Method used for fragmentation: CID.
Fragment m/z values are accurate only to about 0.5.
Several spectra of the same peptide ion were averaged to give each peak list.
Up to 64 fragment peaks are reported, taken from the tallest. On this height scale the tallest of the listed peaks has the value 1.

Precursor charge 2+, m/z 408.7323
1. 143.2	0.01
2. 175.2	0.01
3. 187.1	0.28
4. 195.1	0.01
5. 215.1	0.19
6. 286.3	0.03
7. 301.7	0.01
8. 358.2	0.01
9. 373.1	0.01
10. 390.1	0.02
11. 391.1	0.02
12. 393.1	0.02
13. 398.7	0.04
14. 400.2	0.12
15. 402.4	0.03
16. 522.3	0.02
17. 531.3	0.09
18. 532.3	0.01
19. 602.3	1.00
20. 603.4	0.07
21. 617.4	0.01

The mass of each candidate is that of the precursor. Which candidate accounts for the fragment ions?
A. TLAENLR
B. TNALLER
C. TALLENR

A fits best. Count of matched b and y ions: 8 for A, 3 for B and 4 for C.

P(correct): 0.99
Annotated peaks: a2 = 187.1; b2 = 215.1; b3 = 286.3; y3 = 402.4; y4 = 531.3; y4 isotope = 532.3; y5 = 602.3; y5 isotope = 603.4